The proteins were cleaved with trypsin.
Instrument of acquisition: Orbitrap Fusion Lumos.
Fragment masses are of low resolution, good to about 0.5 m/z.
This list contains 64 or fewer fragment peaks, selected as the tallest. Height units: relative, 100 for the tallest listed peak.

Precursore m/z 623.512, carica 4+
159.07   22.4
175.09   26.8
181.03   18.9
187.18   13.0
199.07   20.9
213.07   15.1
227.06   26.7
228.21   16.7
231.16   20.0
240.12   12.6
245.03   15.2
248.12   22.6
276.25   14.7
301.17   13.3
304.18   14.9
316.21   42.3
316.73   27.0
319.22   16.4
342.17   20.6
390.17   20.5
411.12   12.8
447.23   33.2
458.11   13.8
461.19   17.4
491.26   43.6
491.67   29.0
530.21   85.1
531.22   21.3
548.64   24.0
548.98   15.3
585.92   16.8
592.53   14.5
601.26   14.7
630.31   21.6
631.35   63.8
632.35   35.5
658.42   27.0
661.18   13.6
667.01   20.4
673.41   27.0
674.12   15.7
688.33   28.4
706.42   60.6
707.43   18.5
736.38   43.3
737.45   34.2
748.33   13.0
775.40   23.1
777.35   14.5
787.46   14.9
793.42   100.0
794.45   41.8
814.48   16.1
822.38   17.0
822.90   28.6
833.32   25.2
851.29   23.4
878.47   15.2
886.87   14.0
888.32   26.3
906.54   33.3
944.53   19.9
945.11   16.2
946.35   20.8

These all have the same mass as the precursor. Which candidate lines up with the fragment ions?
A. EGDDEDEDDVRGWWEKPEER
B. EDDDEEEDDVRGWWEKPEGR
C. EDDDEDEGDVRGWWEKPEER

Answer: C, EDDDEDEGDVRGWWEKPEER. Matched b and y ions by option: 13 for A, 10 for B and 17 for C.

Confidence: almost certain, 99%
Fragment matches: [(159.07, "imm. W"), (175.09, "y1"), (227.06, "b2-H2O"), (245.03, "b2"), (304.18, "y2"), (342.17, "b3-H2O"), (491.26, "y11+++"), (530.21, "y4"), (531.22, "y4 M+1"), (658.42, "y5"), (667.01, "b12++"), (736.38, "y11++"), (787.46, "y6"), (822.38, "y13++"), (886.87, "y14++"), (944.53, "y15++")]